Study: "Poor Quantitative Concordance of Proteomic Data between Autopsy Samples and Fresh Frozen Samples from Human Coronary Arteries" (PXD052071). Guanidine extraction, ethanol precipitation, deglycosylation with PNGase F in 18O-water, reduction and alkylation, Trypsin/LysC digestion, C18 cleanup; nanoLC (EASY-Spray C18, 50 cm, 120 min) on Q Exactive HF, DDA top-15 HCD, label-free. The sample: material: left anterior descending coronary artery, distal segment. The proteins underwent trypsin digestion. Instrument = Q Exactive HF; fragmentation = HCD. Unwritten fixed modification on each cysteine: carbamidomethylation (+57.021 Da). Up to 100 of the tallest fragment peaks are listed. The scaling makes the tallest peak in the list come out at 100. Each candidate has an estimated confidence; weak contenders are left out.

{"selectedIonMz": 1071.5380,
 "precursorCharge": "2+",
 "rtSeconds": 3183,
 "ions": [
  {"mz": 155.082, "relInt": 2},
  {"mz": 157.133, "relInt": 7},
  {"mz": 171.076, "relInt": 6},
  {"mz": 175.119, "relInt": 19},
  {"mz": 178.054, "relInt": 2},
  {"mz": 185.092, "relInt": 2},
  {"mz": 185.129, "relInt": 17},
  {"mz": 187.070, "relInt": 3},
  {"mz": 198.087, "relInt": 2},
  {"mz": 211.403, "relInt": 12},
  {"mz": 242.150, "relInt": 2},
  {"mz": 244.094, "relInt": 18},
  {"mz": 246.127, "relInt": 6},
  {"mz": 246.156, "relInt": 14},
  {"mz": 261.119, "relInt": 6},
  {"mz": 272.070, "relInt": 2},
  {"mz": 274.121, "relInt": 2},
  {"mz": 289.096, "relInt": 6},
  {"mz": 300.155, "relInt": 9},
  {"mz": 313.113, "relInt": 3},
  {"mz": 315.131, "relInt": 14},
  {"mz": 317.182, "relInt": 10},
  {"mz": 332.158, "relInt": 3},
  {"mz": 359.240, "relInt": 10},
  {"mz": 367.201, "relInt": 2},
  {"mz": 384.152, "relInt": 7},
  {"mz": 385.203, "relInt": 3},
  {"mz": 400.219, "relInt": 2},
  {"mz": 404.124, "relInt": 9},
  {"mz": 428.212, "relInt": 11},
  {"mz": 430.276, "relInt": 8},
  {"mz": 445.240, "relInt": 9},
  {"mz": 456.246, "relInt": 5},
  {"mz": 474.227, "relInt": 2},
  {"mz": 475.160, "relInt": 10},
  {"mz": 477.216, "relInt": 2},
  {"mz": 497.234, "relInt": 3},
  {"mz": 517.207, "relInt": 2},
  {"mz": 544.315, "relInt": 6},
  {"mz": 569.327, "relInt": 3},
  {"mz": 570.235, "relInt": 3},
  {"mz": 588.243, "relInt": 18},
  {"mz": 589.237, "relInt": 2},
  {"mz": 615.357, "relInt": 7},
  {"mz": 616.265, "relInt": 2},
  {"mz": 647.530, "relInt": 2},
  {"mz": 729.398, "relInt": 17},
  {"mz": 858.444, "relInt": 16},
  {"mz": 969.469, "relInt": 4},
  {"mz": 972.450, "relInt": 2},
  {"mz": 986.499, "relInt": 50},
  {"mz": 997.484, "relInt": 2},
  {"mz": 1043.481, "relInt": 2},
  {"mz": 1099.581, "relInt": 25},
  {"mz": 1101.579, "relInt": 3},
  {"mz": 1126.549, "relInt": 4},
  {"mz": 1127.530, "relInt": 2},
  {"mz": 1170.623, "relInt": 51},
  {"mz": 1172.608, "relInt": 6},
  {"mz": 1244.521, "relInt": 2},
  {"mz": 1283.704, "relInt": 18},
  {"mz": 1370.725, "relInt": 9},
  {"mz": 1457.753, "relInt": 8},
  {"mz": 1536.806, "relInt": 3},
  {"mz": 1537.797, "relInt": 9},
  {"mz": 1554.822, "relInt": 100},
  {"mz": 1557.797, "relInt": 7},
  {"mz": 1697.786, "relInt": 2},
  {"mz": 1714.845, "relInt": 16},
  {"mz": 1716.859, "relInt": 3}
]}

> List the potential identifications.
IADQCPSSLAIQENANALAR - confident

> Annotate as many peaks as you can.
y1 175.12
y2 246.16
y3 359.24
y4 430.28
y5 544.32
y6 615.36
y7 729.40
y8 858.44
y9 986.50
y10 1099.58
y11 1170.62
y12 1283.70
y13 1370.73
y14 1457.75
y15 1554.82
y16 1714.85
b2 185.13
b3 300.16
b4 428.21
b5 588.24
b9 972.45
b10 1043.48
y9-NH3 969.47
y15-H2O 1536.81
y15-NH3 1537.80
b5-H2O 570.24
a2 157.13
a4 400.22
internal PS 185.09
internal AD 187.07
internal IQ 242.15
internal DQ 244.09
internal QC 289.10
internal ADQ 315.13
internal DQC 404.12
internal PSSLA 456.25
internal ADQC 475.16
internal PSSLAI 569.33

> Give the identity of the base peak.
Ion: y15. m/z: 1554.822. Corresponds to the last 15 residues (PSSLAIQENANALAR), charge 1+.

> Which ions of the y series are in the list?
y1, y2, y3, y4, y5, y6, y7, y8, y9, y10, y11, y12, y13, y14, y15 and y16.

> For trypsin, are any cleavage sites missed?
It has none.